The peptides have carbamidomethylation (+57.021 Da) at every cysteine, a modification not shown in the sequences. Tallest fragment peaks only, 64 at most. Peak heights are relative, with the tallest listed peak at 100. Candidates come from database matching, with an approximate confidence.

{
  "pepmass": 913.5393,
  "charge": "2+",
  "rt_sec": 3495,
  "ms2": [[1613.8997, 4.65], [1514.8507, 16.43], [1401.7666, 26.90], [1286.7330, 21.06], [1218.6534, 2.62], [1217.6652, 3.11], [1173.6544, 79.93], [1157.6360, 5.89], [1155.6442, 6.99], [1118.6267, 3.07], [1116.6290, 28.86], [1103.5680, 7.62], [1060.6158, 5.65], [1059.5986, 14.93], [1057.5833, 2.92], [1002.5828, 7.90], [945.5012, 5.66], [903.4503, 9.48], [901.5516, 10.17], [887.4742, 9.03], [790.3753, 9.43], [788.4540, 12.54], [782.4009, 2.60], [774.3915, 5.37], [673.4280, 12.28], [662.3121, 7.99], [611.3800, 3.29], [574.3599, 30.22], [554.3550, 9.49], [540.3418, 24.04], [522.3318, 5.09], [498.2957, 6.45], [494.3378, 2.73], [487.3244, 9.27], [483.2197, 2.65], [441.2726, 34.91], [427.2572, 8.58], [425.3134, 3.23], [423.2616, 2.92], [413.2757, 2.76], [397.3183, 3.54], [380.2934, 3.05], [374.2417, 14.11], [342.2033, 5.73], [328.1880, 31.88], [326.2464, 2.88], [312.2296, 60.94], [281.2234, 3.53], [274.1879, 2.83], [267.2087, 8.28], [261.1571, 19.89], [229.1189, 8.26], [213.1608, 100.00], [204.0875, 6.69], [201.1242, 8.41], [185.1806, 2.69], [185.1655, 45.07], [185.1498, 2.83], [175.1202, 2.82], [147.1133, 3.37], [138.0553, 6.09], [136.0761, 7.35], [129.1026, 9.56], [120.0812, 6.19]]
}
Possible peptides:
#1 VLVIDLGGGTLDVSLLNK	0.99
Mods: none
Formula: C82H144N20O26
Calculated mass: 1825.0561 Da
Bonds covered: 14 of 17
Source protein: Heat shock 70 kDa protein 13 (HSPA13, P48723)
Position in protein: 221-238
Observed mass: 1825.064 Da
Order taken from the database: V1-L2, T10-L11
Ion assignments: 213.1608 b2; 1173.6544 y12; 312.2296 b3; 185.1655 a2; 441.2726 internal LVID; 328.1880 internal VID; 574.3599 y5; 1116.6290 y11; 1401.7666 y14; 540.3418 b5; 1286.7330 y13; 261.1571 y2; 1514.8507 y15; 374.2417 y3; 788.4540 y7; 673.4280 y6; 129.1026 y1-H2O; 487.3244 y4; 201.1242 internal SL; 229.1189 internal ID; 1002.5828 y9; 1155.6442 y12-H2O; 342.2033 internal IDL; 522.3318 b5-H2O; 397.3183 a4; 147.1133 y1; 425.3134 b4; 326.2464 internal LVI; 413.2757 internal VSLL

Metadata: Sample organism: Homo sapiens. Fragmentation used: HCD.